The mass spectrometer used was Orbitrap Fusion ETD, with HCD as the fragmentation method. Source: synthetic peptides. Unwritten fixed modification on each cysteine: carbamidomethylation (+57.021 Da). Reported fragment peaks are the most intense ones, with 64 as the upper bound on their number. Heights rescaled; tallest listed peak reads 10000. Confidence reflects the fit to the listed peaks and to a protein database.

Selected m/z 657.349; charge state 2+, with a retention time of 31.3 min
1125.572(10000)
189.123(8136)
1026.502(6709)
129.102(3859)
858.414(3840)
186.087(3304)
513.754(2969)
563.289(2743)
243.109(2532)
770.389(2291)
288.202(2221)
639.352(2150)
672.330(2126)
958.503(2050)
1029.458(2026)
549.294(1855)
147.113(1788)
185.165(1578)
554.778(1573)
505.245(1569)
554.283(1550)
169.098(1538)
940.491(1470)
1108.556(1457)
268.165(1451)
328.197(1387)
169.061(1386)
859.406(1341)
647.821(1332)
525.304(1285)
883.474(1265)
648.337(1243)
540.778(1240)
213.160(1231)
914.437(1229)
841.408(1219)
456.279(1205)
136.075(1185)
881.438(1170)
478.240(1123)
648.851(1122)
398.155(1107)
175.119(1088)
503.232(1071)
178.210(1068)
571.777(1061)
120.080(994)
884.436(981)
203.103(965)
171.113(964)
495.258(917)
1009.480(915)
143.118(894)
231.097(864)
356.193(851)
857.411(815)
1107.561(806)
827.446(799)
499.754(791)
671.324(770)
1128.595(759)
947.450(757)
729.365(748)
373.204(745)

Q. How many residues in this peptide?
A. The peptide is 13 residues long.

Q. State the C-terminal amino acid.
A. Glycine [G].

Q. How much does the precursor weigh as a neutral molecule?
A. Take the m/z, subtract 1.00728, multiply what remains by 2, and you get 1312.683 Da.

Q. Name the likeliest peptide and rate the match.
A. GQGIMNKEPAVIG - confident

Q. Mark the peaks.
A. 169.061 [b2-NH3], 169.098 [PA internal], 171.113 [y2-H2O], 185.165 [VI-CO internal], 186.087 [b2], 189.123 [y2], 213.160 [VI internal], 243.109 [b3], 268.165 [PAV internal], 328.197 [a4], 356.193 [b4], 456.279 [y5], 478.240 [b9 2+], 503.232 [MNKE internal], 505.245 [b10-NH3 2+], 513.754 [b10 2+], 554.283 [b11-H2O 2+], 554.778 [b11-NH3 2+], 563.289 [b11 2+], 648.337 [parent-H2O 2+], 729.365 [b7], 858.414 [b8], 859.406 [b8 isotope], 940.491 [y9-H2O], 958.503 [y9], 1009.480 [b10-NH3], 1026.502 [b10], 1107.561 [b11-H2O], 1125.572 [b11]

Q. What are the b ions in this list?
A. b2, b3, b4, b7, b8, b9, b10 and b11.

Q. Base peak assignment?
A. Assignment for m/z 1125.572: b11, i.e. the first 11 residues (GQGIMNKEPAV), charge 1+.